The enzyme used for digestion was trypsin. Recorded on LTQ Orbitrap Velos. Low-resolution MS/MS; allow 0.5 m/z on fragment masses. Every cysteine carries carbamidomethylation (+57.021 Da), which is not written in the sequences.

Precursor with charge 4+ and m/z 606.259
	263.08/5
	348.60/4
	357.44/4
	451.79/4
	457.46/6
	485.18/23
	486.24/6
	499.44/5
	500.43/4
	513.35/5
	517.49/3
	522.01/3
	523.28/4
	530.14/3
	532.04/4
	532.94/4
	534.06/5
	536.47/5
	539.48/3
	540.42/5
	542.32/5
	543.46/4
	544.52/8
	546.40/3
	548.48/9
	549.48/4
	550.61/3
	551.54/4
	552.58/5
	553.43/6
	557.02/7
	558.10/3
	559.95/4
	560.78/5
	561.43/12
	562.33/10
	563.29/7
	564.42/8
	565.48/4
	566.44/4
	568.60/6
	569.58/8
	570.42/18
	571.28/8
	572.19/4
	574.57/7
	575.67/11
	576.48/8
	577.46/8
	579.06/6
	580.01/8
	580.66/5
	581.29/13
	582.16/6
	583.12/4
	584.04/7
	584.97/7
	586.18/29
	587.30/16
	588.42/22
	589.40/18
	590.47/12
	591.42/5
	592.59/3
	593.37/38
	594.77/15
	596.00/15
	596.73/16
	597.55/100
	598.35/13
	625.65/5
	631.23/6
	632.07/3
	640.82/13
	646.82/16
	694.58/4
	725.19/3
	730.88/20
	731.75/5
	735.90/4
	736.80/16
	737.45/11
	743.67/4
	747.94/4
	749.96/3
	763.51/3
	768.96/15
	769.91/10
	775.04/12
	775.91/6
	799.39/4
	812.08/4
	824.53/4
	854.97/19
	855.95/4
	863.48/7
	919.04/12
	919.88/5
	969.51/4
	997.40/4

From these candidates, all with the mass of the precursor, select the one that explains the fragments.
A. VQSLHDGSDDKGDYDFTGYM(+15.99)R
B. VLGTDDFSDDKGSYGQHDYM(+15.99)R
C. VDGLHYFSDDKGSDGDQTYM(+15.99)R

C, peptide VDGLHYFSDDKGSDGDQTYM(+15.99)R. The matched b and y ions number 17 for A, 13 for B and 20 for C.

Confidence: 98%
Peak identities: 485.18 y3 | 486.24 y3 13C | 570.42 b16^3+ | 575.67 b10^2+ | 580.01 y15^3+ | 586.18 y4 | 646.82 b18^3+ | 736.80 y19^3+ | 768.96 b14^2+ | 775.04 y20^3+ | 854.97 b16^2+ | 919.04 b17^2+